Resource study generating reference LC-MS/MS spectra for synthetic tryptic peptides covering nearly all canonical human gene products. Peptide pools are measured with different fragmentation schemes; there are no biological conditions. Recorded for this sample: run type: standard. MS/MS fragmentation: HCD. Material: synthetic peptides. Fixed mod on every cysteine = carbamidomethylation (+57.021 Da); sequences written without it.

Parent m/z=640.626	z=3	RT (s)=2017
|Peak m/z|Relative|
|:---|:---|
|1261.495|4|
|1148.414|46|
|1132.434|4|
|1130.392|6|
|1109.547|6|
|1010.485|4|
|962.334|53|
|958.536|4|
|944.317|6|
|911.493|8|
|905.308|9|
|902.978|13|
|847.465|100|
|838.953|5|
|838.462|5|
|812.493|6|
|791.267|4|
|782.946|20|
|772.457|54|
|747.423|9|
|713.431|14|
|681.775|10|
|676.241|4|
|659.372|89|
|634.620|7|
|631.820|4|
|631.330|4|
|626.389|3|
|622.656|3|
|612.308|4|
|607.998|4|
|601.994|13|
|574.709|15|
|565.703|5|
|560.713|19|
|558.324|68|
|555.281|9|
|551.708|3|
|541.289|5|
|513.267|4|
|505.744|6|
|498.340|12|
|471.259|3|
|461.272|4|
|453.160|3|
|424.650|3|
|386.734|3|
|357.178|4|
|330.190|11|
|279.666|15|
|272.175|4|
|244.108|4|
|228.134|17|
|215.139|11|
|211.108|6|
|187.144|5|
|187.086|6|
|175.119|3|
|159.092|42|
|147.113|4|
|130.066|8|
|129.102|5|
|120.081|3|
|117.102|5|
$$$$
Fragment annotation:
147.113 → y1 +K
461.272 → y4 +SNI
558.324 → y5 +P
279.666 → y5^2
659.372 → y6 +T
330.190 → y6^2
772.457 → y7 +I
386.734 → y7^2
958.536 → y8 +W
676.241 → b6
791.267 → b7 +D
424.650 → b8^2 +G
905.308 → b9 +G
453.160 → b9^2
962.334 → b10 +G
1148.414 → b11 +W
574.709 → b11^2
1261.495 → b12 +I
681.775 → b13^2 +T
129.102 → y1-H2O
471.259 → y8-NH3^2
944.317 → b10-H2O
565.703 → b11-H2O^2
634.620 → precursor-H2O^3
187.144 → internal IT-CO
215.139 → internal IT
228.134 → internal NI
244.108 → internal GW
159.092 → immonium W
Ranking: {"KDDSDDDGGGWITPSNIK": "99%"}
Modified residues: none | Monoisotopic mass: 1918.8545 Da | Residues the ladder does not order: K1-D6, S15-I17